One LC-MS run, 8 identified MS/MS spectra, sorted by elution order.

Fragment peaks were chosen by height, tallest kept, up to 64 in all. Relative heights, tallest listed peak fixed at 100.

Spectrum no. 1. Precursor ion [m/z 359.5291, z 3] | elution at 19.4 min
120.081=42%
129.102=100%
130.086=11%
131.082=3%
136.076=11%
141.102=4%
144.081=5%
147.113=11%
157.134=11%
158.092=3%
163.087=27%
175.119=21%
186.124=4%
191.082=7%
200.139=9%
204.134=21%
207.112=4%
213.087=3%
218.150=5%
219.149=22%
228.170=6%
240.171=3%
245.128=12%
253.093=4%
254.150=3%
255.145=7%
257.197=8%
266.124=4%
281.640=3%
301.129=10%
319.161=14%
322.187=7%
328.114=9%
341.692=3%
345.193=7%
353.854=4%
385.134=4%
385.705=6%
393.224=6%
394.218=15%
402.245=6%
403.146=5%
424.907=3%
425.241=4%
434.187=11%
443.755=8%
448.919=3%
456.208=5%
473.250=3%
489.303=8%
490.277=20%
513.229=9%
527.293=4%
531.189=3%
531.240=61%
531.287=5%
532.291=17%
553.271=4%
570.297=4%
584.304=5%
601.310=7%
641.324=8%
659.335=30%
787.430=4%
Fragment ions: 129.102 y1-H2O+, 531.240 y5+, 120.081 immonium F, 659.335 y6+, 163.087 a1+, 204.134 y2+, 394.218 y7++, 319.161 y3+, 147.113 y1+, 434.187 y4+, 130.086 y1-NH3+, 513.229 y5-H2O+, 328.114 PDD internal, 257.197 KK internal, 443.755 y8++, 641.324 y6-H2O+, 191.082 b1+, 228.170 VK internal, 385.705 y7-NH3++, 456.208 KPDD internal, 186.124 y2-H2O+, 787.430 y7+, 353.854 precursor-NH3+++, 385.134 PDDG internal, 266.124 y5++, 213.087 PD internal
Best candidate: (carb)-FVKKPDDGK (almost certain, 99%)
Matched intensity: 62%

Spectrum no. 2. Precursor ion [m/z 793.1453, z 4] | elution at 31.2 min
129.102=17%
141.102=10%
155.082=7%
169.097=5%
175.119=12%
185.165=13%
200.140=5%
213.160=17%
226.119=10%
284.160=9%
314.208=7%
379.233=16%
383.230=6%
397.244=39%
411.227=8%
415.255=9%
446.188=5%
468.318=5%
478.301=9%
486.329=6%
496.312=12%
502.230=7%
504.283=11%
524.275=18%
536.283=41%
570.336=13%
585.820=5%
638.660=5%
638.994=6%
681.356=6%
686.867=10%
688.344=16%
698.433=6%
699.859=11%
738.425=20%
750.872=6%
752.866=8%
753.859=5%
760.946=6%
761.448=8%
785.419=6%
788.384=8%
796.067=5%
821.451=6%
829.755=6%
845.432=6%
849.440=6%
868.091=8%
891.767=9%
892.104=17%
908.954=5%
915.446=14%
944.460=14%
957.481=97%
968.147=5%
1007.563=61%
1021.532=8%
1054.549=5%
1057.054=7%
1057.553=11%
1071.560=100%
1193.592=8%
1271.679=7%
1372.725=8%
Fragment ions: 957.481 y19++, 524.275 y9++, 892.104 y27+++ M+1, 688.344 y13++, 915.446 y28+++, 944.460 y29+++, 175.119 y1+, 1057.553 y21++ M+1, 226.119 GPA internal, 891.767 y27+++, 411.227 y7++, 788.384 y15++, 1193.592 y24++, 752.866 y14++, 1021.532 y20++, 868.091 y26+++, 1057.054 y21++, 829.755 y25+++, 638.994 y19+++ M+1, 821.451 y7+, 681.356 y20+++, 968.147 y30+++, 796.067 y24+++, 908.954 y18++, 638.660 y19+++
Best candidate: LGPASAADTGSEAKPGALAEGAAEPEPQRHAGR (almost certain, 99%)
Matched intensity: 37%

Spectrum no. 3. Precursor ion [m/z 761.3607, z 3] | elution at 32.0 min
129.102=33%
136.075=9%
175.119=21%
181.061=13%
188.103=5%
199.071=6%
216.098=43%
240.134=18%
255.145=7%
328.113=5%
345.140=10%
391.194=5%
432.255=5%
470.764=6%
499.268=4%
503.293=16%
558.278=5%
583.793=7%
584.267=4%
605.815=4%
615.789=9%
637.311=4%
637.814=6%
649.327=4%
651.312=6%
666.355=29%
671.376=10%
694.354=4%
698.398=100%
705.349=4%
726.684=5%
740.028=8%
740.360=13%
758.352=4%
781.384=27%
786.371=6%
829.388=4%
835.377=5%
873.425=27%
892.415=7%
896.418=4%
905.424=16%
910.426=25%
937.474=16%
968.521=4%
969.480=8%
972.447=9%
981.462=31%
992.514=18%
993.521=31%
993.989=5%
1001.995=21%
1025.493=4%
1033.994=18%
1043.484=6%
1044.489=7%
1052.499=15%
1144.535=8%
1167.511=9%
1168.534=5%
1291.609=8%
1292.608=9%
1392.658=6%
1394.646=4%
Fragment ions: 216.098 b2+, 981.462 y8+, 666.355 y5+, 873.425 y15-CH4SO++, 781.384 y6+, 910.426 y7+, 1001.995 y17-CH4SO++, 175.119 y1+, 1033.994 y17++, 503.293 y4+, 937.474 y16-CH4SO++, 905.424 y15++, 1052.499 y9+, 740.360 precursor-CH4SO+++ M+1, 345.140 b3+, 615.789 b10++, 136.075 immonium Y, 740.028 precursor-CH4SO+++, 969.480 y16++, 892.415 y7-H2O+, 651.312 b11++, 199.071 b2-NH3+, 328.113 b3-NH3+, 391.194 y6++, 188.103 a2+, 432.255 y3+, 558.278 b9++, 584.267 y10++, 896.418 y15-H2O++, 968.521 b8+, 649.327 y5-NH3+, 758.352 PREIM(ox)D internal
Best candidate: SQEKPREIM(ox)DAAEDYAKER (almost certain, 99%)
Matched intensity: 54%

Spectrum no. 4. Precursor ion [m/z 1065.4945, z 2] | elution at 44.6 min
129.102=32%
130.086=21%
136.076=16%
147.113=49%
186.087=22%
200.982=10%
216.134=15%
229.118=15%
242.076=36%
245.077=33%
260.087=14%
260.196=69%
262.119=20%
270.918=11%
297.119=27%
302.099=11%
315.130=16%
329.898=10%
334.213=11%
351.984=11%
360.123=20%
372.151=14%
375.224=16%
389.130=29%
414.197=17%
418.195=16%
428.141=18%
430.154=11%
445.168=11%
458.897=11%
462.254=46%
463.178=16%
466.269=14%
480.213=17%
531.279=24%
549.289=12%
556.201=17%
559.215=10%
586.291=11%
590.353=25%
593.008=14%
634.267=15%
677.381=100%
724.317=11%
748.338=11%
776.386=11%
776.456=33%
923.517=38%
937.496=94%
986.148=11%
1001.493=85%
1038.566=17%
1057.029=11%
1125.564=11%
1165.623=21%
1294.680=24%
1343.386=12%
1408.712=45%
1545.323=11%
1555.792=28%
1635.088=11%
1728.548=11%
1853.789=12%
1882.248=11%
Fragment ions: 677.381 y6+, 260.196 y2+, 147.113 y1+, 462.254 y4+, 1408.712 y12+, 923.517 y8+, 242.076 b3-H2O+, 776.456 y7+, 245.077 DE internal, 129.102 y1-H2O+, 389.130 b4+, 1555.792 y13+, 297.119 EGQ-H2O internal, 590.353 y5+, 1294.680 y11+, 186.087 GQ internal, 130.086 y1-NH3+, 1165.623 y10+, 262.119 FN internal, 428.141 b5-H2O+, 556.201 b6-H2O+, 418.195 SKSD internal, 315.130 EGQ internal, 375.224 y3+, 216.134 SK internal, 229.118 DI internal, 372.151 NEQ internal, 260.087 b3+, 430.154 DEGQ internal, 302.099 DEG internal
Best candidate: GSDEGQFNEQNFVSKSDIK picked at isotope +1 (highly likely, 90%)
Matched intensity: 59%

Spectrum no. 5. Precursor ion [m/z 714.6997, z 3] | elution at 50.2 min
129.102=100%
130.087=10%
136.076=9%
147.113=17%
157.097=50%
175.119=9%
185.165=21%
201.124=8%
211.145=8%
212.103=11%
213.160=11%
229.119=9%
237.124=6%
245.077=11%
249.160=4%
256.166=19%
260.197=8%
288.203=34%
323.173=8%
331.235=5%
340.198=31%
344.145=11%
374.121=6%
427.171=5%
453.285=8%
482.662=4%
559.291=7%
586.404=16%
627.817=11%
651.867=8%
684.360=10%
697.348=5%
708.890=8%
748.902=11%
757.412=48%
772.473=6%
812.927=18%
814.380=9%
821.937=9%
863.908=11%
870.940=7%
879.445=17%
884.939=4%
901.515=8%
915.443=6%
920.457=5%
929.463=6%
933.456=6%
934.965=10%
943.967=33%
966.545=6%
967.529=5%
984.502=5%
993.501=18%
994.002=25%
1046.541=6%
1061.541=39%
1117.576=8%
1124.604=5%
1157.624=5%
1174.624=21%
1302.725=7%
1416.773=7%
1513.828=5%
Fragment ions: 129.102 a1+, 157.097 b1+, 757.412 y13++, 1061.541 y9+, 943.967 y16++, 340.198 PNK internal, 994.002 y17++ M+1, 1174.624 y10+, 256.166 b2+, 993.501 y17++, 812.927 y14-H2O++, 147.113 y1+, 879.445 y15++, 586.404 y5+, 748.902 y13-NH3++, 344.145 VED internal, 212.103 PN internal, 245.077 ED internal, 934.965 y16-H2O++, 130.087 y1-NH3+, 229.119 VE internal, 821.937 y14++, 708.890 y12++, 201.124 VE-CO internal, 453.285 PNKI internal, 651.867 y11++, 901.515 y8+, 260.197 y2+, 870.940 y15-NH3++, 1416.773 y12+, 1302.725 y11+, 374.121 EDE internal, 772.473 y7+, 984.502 y17-H2O++, 331.235 y3+, 1513.828 y13+
Best candidate: (carb)-IVEDEPNKIC(cam)EADRVAIK (almost certain, 99%)
Matched intensity: 73%

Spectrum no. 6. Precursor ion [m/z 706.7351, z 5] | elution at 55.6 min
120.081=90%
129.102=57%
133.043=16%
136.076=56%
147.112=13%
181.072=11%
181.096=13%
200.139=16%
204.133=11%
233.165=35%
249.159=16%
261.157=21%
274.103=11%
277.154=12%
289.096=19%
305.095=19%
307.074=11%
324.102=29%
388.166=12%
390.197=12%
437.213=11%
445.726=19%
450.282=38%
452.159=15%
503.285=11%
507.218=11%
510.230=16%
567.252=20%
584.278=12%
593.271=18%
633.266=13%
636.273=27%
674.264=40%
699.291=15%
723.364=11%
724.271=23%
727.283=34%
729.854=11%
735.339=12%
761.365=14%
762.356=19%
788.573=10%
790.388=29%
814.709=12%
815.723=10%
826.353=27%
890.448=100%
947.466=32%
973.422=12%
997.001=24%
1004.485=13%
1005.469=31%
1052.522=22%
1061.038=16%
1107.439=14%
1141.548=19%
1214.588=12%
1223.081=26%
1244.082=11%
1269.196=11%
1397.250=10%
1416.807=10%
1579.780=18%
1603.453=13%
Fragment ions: 890.448 y7+, 120.081 immonium F, 129.102 y1-H2O+, 136.076 immonium Y, 450.282 y3+, 727.283 b6+, 947.466 y15++, 1005.469 y8+, 324.102 YC(cam) internal, 790.388 y12++, 826.353 b7+, 997.001 y16++, 1052.522 y17-NH3++, 567.252 b5+, 445.726 y7++, 289.096 C(cam)Q internal, 1579.780 y12+, 593.271 YWKD internal, 249.159 IY-CO internal, 510.230 b4+, 133.043 immonium C(cam), 1061.038 y17++, 452.159 YC(cam)Q internal, 699.291 a6+, 147.112 y1+, 277.154 IY internal, 388.166 C(cam)QV internal, 973.422 b8+, 437.213 y7-NH3++, 181.072 b1+, 274.103 SEG internal
Best candidate: (carb)-HISEGC(cam)VFIYC(cam)QVGEKPYWKDPNNDFRK (almost certain, 99%)
Matched intensity: 62%

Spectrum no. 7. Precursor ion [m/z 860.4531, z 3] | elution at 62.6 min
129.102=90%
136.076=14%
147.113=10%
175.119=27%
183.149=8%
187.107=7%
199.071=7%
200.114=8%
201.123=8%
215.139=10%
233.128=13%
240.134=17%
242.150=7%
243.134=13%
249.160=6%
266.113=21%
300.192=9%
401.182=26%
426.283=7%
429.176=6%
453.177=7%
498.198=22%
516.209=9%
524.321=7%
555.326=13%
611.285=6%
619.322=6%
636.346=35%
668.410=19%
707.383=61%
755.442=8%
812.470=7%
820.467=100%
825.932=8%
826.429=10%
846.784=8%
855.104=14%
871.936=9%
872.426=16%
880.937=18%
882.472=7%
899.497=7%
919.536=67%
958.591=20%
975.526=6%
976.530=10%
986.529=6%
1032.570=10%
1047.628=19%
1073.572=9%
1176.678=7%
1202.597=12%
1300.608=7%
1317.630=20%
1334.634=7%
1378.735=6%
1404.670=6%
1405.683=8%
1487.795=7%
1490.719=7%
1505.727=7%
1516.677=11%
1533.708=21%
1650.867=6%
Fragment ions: 820.467 y7+, 919.536 y8+, 707.383 y6+, 636.346 y5+, 175.119 y1+, 1047.628 y9+, 136.076 immonium Y, 524.321 y9++, 1176.678 y10+, 242.150 IAG internal, 1378.735 y12+, 619.322 y5-NH3+
Best candidate: (ac)-RILELSGSSSEDSEKVIAGLYQR (highly likely, 90%)
Matched intensity: 36%

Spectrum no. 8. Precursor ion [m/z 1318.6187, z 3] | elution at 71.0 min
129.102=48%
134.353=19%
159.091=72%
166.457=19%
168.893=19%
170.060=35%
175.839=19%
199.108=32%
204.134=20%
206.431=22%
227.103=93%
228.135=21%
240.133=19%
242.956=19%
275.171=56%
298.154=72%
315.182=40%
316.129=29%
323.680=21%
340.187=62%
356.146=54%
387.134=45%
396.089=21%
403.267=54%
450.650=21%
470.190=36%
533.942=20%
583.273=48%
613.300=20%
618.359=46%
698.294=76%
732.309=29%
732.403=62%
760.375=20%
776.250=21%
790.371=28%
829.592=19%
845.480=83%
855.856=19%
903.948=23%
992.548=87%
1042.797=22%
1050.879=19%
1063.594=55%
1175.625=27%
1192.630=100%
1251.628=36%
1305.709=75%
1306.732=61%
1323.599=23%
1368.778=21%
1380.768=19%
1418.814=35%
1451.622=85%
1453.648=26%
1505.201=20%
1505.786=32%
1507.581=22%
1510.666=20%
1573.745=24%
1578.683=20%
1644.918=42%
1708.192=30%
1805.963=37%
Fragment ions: 1192.630 y11+, 227.103 EP internal, 992.548 y9+, 1451.622 b12+, 845.480 y8+, 1305.709 y12+, 159.091 immonium W, 298.154 b2-NH3+, 732.403 y7+, 340.187 PEL internal, 275.171 y3+, 1063.594 y10+, 356.146 EPE internal, 403.267 y4+, 583.273 PEENL internal, 129.102 y1-H2O+, 618.359 y6+, 387.134 C(cam)PE internal, 1644.918 y15+, 315.182 b2+, 1251.628 y22++, 470.190 PEEN internal, 1418.814 y13+, 199.108 EP-CO internal, 316.129 WE internal, 1175.625 y11-NH3+, 228.135 NL internal, 204.134 y2+
Best candidate: WKGFTDADNTWEPEENLDC(cam)PELIEAFLNSQKAGK picked at isotope +1 (highly likely, 90%)
Matched intensity: 63%

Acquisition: Sample species: Homo sapiens. Recorded for this sample: clinical group: histologically normal; time: fetal; material: ovary; extract: basic reversed-phase peptide fractionation; method: basic reversed-phase fractionation, LTQ Orbitrap Elite; fraction: 18. Proteins were cut into peptides with trypsin. Fragmentation method: HCD.